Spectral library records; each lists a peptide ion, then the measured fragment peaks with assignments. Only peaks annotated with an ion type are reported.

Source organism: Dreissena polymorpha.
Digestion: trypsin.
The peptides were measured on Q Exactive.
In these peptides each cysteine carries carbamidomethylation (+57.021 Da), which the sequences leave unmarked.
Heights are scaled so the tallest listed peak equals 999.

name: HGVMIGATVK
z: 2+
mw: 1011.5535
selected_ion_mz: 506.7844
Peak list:
mz=72.081 int=363 immonium V
mz=74.061 int=114 immonium T
mz=84.081 int=999 immonium K-NH3
mz=86.097 int=406 immonium L/I
mz=104.053 int=83 immonium M
mz=110.071 int=843 immonium H
mz=129.102 int=755 y1-H2O
mz=130.086 int=219 y1-NH3
mz=147.113 int=318 y1
mz=195.088 int=243 b2
mz=246.181 int=71 y2
mz=276.143 int=57 b3-H2O
mz=294.153 int=101 b3
mz=347.228 int=57 y3
mz=425.196 int=84 b4
mz=475.286 int=73 y5
mz=538.278 int=69 b5
mz=595.302 int=67 b6
mz=666.340 int=81 b7
mz=749.374 int=68 b8-H2O
mz=875.493 int=75 y9
Assignment confidence: very high

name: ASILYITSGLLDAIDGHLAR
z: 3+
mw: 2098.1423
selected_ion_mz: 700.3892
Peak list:
mz=175.120 int=314 y1
mz=199.181 int=193 int(IL-CO)
mz=201.123 int=186 int(SI)
mz=215.138 int=108 int(IT)
mz=227.175 int=175 int(IL)
mz=229.119 int=72 int(LD)
mz=246.109 int=120 int(TSG)
mz=246.156 int=134 y2
mz=249.160 int=527 int(LY-CO)
mz=254.150 int=929 b3-H2O
mz=258.145 int=172 int(SGL)
mz=272.160 int=401 b3
mz=277.154 int=379 int(LY)
mz=357.251 int=71 a4
mz=359.194 int=231 int(ITSG)
mz=378.202 int=65 int(YIT)
mz=385.245 int=218 b4
mz=553.321 int=771 y5
mz=668.349 int=546 y6
mz=719.884 int=140 y14^2
mz=781.435 int=381 y7
mz=852.467 int=624 y8
mz=967.495 int=999 y9
mz=1080.579 int=604 y10
mz=1193.657 int=157 y11
mz=1250.679 int=251 y12
mz=1337.726 int=238 y13
mz=1438.768 int=319 y14
Assignment confidence: very high

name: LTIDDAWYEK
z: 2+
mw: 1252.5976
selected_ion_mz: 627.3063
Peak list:
mz=129.102 int=402 y1-H2O
mz=130.086 int=103 y1-NH3
mz=136.076 int=253 immonium Y
mz=147.113 int=181 y1
mz=159.092 int=231 immonium W
mz=187.144 int=999 a2
mz=197.128 int=230 b2-H2O
mz=215.139 int=394 b2
mz=276.155 int=99 y2
mz=302.098 int=85 int(DDA)
mz=373.151 int=77 int(DAW)
mz=415.183 int=71 int(IDDA)
mz=439.219 int=439 y3
mz=488.175 int=140 int(DDAW)
mz=625.299 int=176 y4
mz=696.333 int=202 y5
mz=811.365 int=184 y6
mz=926.389 int=489 y7
mz=1039.473 int=404 y8
mz=1140.514 int=153 y9
Assignment confidence: very high

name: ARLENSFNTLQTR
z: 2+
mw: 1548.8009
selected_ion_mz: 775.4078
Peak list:
mz=158.092 int=316 y1-NH3
mz=175.119 int=961 y1
mz=211.118 int=840 b2-NH3
mz=228.145 int=298 b2
mz=276.167 int=106 y2
mz=324.202 int=142 b3-NH3
mz=470.275 int=419 b4
mz=618.357 int=105 y5
mz=731.374 int=116 y12-NH3^2
mz=766.394 int=533 parent-H2O^2
mz=766.898 int=812 parent-NH3^2
mz=818.415 int=127 b7
mz=879.468 int=349 y7
mz=932.449 int=261 b8
mz=966.498 int=351 y8
mz=1033.505 int=389 b9
mz=1080.537 int=999 y9
mz=1118.601 int=130 a10
mz=1146.584 int=396 b10
mz=1209.578 int=309 y10
mz=1274.653 int=228 b11
mz=1322.668 int=590 y11
mz=1375.692 int=113 b12
Assignment confidence: very high